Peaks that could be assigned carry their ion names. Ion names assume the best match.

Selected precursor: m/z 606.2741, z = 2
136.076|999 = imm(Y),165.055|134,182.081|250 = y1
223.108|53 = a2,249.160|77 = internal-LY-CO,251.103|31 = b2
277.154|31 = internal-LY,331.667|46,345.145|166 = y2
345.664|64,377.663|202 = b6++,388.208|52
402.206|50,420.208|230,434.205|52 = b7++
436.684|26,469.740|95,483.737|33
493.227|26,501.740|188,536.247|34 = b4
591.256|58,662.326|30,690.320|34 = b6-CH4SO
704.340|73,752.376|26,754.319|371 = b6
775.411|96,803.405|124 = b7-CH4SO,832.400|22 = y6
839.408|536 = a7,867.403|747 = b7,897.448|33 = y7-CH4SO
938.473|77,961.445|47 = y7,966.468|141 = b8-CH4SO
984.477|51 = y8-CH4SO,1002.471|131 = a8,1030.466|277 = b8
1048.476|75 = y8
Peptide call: YSERAM(ox)LYY - 99%
Calculated monoisotopic mass: 1210.5329 Da
Share of listed intensity explained: 77%
Cleavages seen: 7 of 8
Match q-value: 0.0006
Order not shown by the fragments: A5-M6

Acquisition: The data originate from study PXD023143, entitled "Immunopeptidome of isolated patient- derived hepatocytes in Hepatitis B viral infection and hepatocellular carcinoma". Organism of origin: Homo sapiens. Experimental condition: extract: HLA-I bound peptides (immunoprecipitation). The analysis was done without digesting the sample with a protease. Instrument = Orbitrap Fusion Lumos; fragmentation = HCD.